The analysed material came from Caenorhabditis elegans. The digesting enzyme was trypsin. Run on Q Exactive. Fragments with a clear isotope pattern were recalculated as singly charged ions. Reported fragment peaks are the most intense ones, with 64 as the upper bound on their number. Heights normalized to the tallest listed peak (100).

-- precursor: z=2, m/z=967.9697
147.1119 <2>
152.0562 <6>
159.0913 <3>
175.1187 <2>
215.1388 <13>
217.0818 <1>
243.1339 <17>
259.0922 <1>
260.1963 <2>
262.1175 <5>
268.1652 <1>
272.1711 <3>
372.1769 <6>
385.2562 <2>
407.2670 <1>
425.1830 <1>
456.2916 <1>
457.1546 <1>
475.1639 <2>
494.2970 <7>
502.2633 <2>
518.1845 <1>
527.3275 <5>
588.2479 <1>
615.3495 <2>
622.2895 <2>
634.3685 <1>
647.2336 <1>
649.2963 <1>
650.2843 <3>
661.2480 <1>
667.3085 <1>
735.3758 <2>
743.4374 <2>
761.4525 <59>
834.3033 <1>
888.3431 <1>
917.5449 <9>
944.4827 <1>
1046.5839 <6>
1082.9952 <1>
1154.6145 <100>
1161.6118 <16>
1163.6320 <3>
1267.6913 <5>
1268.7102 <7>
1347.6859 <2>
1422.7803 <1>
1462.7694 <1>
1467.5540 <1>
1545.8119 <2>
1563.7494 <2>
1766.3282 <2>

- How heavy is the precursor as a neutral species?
  With 1.00728 as the proton mass, (m/z − 1.00728) × 2 = 1933.925 Da.

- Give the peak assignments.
  y1 147.1119, y2 260.1963, y3 407.2670, y4 494.2970, y7 761.4525, y9 917.5449, y10 1046.5839, y11 1161.6118, y12 1347.6859, y14 1563.7494, b2 243.1339, b3 372.1769, b5 588.2479, y7-H2O 743.4374, a2 215.1388, internal-TD 217.0818, internal-EE 259.0922, internal-PGI 268.1652, internal-EETD 475.1639, internal-PGISF 502.2633, internal-TDWD 518.1845, internal-PGISFL 615.3495, immonium W 159.0913

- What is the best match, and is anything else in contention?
  IEETDWDEGVPGISFLK (99%)

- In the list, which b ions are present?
  b2, b3 and b5.

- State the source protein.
  Uncharacterized protein ZK1098.2 (ZK1098.2, P34601), residues 5 to 21.